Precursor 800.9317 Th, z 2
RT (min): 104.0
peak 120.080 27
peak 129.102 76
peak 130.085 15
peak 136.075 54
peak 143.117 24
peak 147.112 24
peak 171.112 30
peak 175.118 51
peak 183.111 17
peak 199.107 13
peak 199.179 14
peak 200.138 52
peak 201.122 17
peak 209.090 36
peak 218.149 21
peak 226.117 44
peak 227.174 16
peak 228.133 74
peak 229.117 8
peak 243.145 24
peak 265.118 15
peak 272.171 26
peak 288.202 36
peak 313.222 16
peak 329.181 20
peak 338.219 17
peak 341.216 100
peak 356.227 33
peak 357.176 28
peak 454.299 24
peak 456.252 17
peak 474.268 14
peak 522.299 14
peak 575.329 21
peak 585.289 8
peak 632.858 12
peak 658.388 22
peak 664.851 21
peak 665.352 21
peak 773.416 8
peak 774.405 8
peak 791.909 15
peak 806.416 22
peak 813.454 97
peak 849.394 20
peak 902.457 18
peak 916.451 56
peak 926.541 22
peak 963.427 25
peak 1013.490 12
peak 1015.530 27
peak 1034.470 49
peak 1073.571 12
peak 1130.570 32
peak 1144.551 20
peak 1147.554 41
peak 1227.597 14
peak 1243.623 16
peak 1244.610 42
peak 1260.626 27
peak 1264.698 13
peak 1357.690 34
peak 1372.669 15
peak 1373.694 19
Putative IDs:
#1 NLLLLANSTEEQQK (high, 99%)
Chemical formula: C68H117N19O25 | Bond coverage: 7 of 13 | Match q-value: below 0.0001 | Taxon: Mus musculus | Neutral mass: 1599.849 Da | Residues whose order the peaks leave open: N1-L2, S8-Q13
Fragment matches: b3 341.216, y1-H2O 129.102, b2 228.133, a2 200.138, y9 1034.470, y10 1147.554, y11 1260.626, y8 963.427, y1 147.112, b4 454.299, y7 849.394, a3 313.222, y1-NH3 130.085

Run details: The biological source of the sample is Mus musculus. The sample: treatment: proximity labeling with Lamp1 bait. The protease here was trypsin. Run on Q Exactive, fragmented with HCD.